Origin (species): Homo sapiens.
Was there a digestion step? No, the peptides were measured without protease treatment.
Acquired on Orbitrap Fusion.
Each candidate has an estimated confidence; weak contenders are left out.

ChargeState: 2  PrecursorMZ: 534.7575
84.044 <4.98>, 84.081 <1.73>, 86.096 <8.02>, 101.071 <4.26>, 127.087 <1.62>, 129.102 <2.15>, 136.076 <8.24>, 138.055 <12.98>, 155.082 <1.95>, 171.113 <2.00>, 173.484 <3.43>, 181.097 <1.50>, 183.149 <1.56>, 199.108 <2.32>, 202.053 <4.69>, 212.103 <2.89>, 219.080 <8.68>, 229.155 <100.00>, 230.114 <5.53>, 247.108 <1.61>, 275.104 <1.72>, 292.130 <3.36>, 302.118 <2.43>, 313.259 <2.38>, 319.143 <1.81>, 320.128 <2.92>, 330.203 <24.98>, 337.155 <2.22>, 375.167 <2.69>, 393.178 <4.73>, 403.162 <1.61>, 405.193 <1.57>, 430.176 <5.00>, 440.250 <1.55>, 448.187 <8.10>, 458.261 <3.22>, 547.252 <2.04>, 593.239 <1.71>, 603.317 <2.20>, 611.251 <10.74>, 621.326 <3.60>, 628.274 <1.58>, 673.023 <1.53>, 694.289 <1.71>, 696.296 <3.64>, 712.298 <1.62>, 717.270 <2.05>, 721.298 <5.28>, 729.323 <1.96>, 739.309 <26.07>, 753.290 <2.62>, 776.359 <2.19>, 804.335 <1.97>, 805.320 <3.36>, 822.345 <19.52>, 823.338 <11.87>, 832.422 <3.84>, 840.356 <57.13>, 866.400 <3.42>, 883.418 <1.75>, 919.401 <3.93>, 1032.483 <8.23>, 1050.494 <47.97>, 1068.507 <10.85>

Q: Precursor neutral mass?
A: Applying (m/z − 1.00728) × 2 yields 1067.500 Da.

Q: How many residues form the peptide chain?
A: 9 residues.

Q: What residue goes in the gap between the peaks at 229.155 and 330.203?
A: The difference is 101.048, which corresponds to threonine (T), residue mass 101.048.

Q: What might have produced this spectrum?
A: AM[Oxidation]TQYQTPL [almost certain]

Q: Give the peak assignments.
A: 84.044 Imm-Q-NH3, 86.096 Imm-L/I, 101.071 Imm-Q, 136.076 Imm-Y, 155.082 b2-CH4SO, 171.113 int. TP-CO, 181.097 int. TP-H2O, 199.108 int. TP, 212.103 int. TQ-H2O, 219.080 b2, 229.155 y2, 230.114 int. TQ, 292.130 a3, 302.118 b3-H2O, 320.128 b3, 330.203 y3, 375.167 int. TQY-H2O, 393.178 int. TQY, 430.176 b4-H2O, 440.250 y4-H2O, 448.187 b4, 458.261 y4, 547.252 b5-CH4SO, 593.239 b5-H2O, 603.317 y5-H2O, 611.251 b5, 621.326 y5, 721.298 b6-H2O, 739.309 b6, 776.359 b7-CH4SO, 822.345 b7-H2O, 823.338 b7-NH3, 832.422 y7-H2O, 840.356 b7, 919.401 b8-H2O, 1068.507 precursor

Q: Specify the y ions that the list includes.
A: y2, y3, y4 and y5.

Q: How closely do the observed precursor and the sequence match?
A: m/z (calc) = 534.7551; error = +4.4 ppm.